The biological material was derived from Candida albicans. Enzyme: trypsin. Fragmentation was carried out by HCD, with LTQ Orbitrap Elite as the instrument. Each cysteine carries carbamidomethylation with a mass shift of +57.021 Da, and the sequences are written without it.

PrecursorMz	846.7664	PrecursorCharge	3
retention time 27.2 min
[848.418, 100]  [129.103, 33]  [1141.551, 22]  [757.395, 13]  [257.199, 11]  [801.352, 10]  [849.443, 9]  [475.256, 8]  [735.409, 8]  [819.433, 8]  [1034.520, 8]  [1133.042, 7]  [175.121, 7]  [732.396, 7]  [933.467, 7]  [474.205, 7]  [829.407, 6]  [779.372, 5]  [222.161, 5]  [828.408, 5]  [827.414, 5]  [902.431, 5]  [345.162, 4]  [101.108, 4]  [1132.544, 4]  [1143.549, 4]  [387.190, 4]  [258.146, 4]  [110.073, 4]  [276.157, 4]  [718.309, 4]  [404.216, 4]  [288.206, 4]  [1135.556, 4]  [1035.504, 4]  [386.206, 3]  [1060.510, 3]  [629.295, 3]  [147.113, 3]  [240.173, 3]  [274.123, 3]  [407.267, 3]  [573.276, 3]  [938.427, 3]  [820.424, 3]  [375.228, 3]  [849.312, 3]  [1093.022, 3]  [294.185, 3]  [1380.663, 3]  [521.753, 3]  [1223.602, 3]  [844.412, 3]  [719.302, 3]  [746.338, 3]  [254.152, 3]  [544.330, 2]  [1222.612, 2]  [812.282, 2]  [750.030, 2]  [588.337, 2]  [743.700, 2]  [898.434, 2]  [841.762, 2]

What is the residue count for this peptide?
24 residues long.

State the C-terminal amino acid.
It is lysine (K).

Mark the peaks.
101.108 a1 | 110.073 immonium H | 129.103 b2++ | 147.113 y1 | 240.173 b2-NH3 | 257.199 b2 | 258.146 y2-H2O | 276.157 y2 | 294.185 int PPV | 386.206 y3-H2O | 387.190 y3-NH3 | 404.216 y3 | 407.267 int PPVI | 475.256 y4 | 544.330 int PPVIH | 588.337 y5 | 732.396 y7 | 819.433 y8 | 933.467 y9 | 938.427 y18++ | 1034.520 y10 | 1035.504 y20-H2O++ | 1093.022 y21++ | 1132.544 y22-H2O++ | 1133.042 y22-NH3++ | 1135.556 y11 | 1141.551 y22++ | 1222.612 y12 | 1380.663 y14

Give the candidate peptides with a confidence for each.
  KKPPVIHNEDGTSTTNSGSLAQEK (prob. 99%)

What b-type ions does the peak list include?
b2.

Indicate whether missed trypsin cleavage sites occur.
The number of missed sites is 1: after K1.